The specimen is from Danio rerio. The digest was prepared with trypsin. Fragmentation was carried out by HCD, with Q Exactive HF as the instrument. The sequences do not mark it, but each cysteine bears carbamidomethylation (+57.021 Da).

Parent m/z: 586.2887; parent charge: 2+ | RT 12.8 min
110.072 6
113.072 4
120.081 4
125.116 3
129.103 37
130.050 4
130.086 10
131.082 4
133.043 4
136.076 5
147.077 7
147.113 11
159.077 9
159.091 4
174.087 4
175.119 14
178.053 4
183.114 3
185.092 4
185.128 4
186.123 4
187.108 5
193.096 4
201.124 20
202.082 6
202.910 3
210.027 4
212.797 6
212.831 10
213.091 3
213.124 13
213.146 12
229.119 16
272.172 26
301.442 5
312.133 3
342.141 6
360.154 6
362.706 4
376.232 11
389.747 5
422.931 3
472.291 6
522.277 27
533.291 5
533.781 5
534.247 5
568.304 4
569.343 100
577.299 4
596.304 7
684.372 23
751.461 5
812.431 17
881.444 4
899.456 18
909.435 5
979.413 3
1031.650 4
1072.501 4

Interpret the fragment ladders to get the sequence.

The precursor m/z of 586.2887 at charge 2+ translates to a neutral mass of 1170.563 Da.

y ladder from the C-terminus, baseline water + proton = 19.018:
y1 175.119: +156.101 = R
y2 272.172: +97.053 = P
y4 472.291: +200.119 = a gap that fits L/I + S, or T + V (order open)
y5 569.343: +97.052 = P
y6 684.372: +115.029 = D
y7 812.431: +128.059 = Q
y8 899.456: +87.025 = S
Taking the last y ion from MH+ leaves 272.11 = a gap, not read here

b series, N-terminal residue first, counted from a proton (1.007):
b2 159.077: +158.070 = a gap that fits A + S, or G + T (order open)
b4 360.154: +201.077 = a gap that fits N + S (order open)

Across the two ladders, b 159.077 to the complement of y 899.456: 114.04 = N

These steps get as far as [158.070 Da]NSQDP[200.119 Da]PR, leaving the gaps open.

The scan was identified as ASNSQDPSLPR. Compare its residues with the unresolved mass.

AS accounts for the 158.070 gap (calc. 158.069).
SL accounts for the 200.119 gap (calc. 200.116).
The peptide's calculated mass is 1170.563 Da.

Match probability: 99%
Annotation: 131.082: a2; 159.077: b2; 174.087: internal SN-CO; 175.119: y1; 183.114: internal SL-H2O; 185.092: internal PS; 201.124: internal SL; 202.082: internal SN; 272.172: y2; 342.141: b4-H2O; 360.154: b4; 472.291: y4; 569.343: y5; 684.372: y6; 812.431: y7; 881.444: y8-H2O; 899.456: y8